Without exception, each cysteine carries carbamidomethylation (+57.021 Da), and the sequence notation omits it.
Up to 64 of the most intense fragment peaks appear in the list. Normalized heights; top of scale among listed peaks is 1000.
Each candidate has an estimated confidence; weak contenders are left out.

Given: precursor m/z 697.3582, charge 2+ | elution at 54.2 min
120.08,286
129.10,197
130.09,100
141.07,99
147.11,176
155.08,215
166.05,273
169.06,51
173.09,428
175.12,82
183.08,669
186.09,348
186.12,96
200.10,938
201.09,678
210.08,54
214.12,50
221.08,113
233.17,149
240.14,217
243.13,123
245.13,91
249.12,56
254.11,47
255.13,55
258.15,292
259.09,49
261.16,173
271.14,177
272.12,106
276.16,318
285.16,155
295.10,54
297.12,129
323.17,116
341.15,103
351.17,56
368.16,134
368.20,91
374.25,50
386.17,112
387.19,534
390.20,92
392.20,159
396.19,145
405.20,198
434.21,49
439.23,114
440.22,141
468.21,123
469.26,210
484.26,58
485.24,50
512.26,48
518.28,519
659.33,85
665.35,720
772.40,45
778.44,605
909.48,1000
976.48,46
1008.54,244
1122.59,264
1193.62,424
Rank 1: AQ(deam)ANVMLFLEEK
Conf.: 0.95
Not ruled out: AQANVMLFLEEK selected as M+1 (confidence 0.05)
Either deamidation, or the instrument picked a heavier isotope.
Chemical formula: C62H100N14O20S
Precursor mass error: +4.3 ppm
Explained intensity: 71%
Backbone bonds with an ion: 10 of 11
Neutral mass: 1392.702 Da
Residues whose order the peaks leave open: A1-Q2
Peak assignments (top candidate): 147.11 y1; 276.16 y2; 405.20 y3; 518.28 y4; 665.35 y5; 778.44 y6; 909.48 y7; 1008.54 y8; 1122.59 y9; 1193.62 y10; 201.09 b2; 272.12 b3; 386.17 b4; 129.10 y1-H2O; 130.09 y1-NH3; 258.15 y2-H2O; 387.19 y3-H2O; 183.08 b2-H2O; 254.11 b3-H2O; 368.16 b4-H2O; 468.21 b5-NH3; 173.09 a2; 186.09 int. AN; 186.12 int. NV-CO; 214.12 int. NV; 233.17 int. LF-CO; 243.13 int. LE; 245.13 int. ML; 259.09 int. EE; 261.16 int. LF; 285.16 int. ANV; 374.25 int. LFL; 390.20 int. FLE; 392.20 int. MLF; 120.08 imm. F

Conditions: Species: Homo sapiens. Proteins were digested with trypsin. The technique used to fragment the peptides was HCD.